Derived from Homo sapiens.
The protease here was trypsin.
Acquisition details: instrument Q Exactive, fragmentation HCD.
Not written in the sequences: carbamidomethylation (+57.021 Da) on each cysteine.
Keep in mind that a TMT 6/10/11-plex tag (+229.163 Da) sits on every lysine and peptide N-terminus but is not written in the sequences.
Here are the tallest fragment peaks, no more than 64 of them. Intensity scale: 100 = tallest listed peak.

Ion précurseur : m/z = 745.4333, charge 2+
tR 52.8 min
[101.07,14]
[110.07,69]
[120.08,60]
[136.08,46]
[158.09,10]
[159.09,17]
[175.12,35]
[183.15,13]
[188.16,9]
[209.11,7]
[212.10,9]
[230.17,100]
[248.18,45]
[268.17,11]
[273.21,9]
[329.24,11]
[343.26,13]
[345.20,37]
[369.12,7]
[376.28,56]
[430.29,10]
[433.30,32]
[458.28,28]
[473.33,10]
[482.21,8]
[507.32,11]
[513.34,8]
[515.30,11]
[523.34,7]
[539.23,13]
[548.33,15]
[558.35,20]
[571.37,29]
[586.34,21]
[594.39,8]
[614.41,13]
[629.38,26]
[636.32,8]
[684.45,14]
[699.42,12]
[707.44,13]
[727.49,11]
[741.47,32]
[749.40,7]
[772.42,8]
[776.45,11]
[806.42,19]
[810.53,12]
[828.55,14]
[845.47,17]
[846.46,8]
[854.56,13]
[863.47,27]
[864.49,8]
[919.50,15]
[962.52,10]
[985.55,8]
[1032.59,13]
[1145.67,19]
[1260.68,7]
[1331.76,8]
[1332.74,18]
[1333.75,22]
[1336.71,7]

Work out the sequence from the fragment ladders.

The precursor's neutral mass is 1488.852 Da, given m/z 745.4333 and charge 2+.

y series, reading in from the C-terminus, initial value water plus a proton (19.018):
y1 175.12: +156.10 = R
y ion 636.32: +461.20 = residues left unassigned
y ion 749.40: +113.08 = L/I
y ion 806.42: +57.02 = G
y ion 919.50: +113.08 = L/I
y ion 1032.59: +113.09 = L/I
y ion 1145.67: +113.08 = L/I
The whole peptide (MH+) lies 344.19 above the last y ion, matching D with the terminal +229.16

b series, N-terminal residue first, counted from a proton (1.007):
b1 345.20: +344.19 = D with the terminal +229.16
b2 458.28: +113.08 = L/I
b3 571.37: +113.09 = L/I
b4 684.45: +113.08 = L/I
b5 741.47: +57.02 = G
b6 854.56: +113.09 = L/I

That gives DLLLGL[461.20 Da]R; these steps do not settle the rest. Each L may be isoleucine.

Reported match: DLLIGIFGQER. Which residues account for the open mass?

Gap 461.20 -> FGQE (461.191)
The peptide's calculated mass is 1488.850 Da.

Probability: 0.99
Peaks accounted for: 175.12 = y_1; 636.32 = y_5; 749.40 = y_6; 806.42 = y_7; 919.50 = y_8; 1032.59 = y_9; 1145.67 = y_10; 345.20 = b_1; 458.28 = b_2; 571.37 = b_3; 684.45 = b_4; 741.47 = b_5; 854.56 = b_6; 158.09 = y_1-NH3; 430.29 = a_2; 101.07 = immonium Q; 120.08 = immonium F; 230.17 = cleaved tag